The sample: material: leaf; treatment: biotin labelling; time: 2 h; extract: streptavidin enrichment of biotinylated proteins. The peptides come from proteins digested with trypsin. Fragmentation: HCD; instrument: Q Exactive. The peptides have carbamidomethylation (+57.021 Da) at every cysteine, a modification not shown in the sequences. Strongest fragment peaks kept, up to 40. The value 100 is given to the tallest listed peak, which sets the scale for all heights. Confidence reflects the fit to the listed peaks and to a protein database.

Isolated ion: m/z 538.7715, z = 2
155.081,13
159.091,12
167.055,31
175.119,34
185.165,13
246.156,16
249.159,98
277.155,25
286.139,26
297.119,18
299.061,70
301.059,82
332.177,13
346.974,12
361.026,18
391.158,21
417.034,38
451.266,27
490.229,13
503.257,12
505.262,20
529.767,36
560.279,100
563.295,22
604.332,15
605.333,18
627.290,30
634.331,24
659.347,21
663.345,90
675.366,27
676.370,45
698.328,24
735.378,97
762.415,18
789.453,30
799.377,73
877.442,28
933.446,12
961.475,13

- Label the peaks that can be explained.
  175.119 y1, 297.119 b3-18, 332.177 y5^2+, 451.266 y3, 529.767 precursor-18^2+, 663.345 y5, 762.415 y6, 877.442 y7

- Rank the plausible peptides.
  1. QADVPDIYR	0.99
Apparently also in the isolation window: GDILAVGATEK (2+), giving 286.139 b3, 505.262 y5, 604.332 y6, 675.366 y7